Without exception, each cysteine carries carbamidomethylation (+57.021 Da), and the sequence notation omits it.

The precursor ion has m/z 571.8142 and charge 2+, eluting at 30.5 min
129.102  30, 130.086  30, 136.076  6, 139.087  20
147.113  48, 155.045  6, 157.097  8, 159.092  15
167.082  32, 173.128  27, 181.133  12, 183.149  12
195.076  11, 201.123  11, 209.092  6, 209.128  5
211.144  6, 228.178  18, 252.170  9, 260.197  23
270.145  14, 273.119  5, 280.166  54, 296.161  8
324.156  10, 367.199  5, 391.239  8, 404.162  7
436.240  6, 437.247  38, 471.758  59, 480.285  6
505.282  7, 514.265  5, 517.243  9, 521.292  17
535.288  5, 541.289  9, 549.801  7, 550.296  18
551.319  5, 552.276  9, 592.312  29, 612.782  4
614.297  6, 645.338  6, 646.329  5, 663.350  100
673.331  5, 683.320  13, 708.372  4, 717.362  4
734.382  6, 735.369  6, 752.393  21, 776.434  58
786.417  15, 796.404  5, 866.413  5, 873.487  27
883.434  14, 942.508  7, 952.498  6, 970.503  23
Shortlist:
#1 TVS[-18.0106]PLASNMLK | probable
Calculated monoisotopic mass: 1141.6165 Da; Mass error: -2.3 ppm; Intensity explained: 74%; Bonds covered: 10 of 10; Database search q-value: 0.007; Order not fixed by the main ion series: none
Labelled peaks: 129.102 (y1-18), 130.086 (y1-17), 139.087 (internal S[-18.0106]P-28), 147.113 (y1), 167.082 (internal S[-18.0106]P), 173.128 (a2), 183.149 (internal PL-28), 201.123 (b2), 211.144 (internal PL), 260.197 (y2), 270.145 (b3), 273.119 (internal ASN), 280.166 (internal S[-18.0106]PL), 367.199 (b4), 391.239 (y3), 404.162 (internal ASNM), 437.247 (y8^2+), 471.758 (y9^2+), 480.285 (b5), 505.282 (y4), 521.292 (y10^2+), 551.319 (b6), 592.312 (y5), 614.297 (internal PLASNM), 645.338 (y6-18), 646.329 (y6-17), 663.350 (y6), 734.382 (b8-18), 735.369 (b8-17), 752.393 (b8), 776.434 (y7), 866.413 (b9-17), 873.487 (y8), 883.434 (b9), 942.508 (y9)

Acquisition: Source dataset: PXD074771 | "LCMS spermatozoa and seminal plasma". Taxon: Equus caballus. Experimental condition: material: seminal plasma. Protease for the digest: trypsin. The measurements used Q Exactive HF as the mass spectrometer and HCD for fragmentation.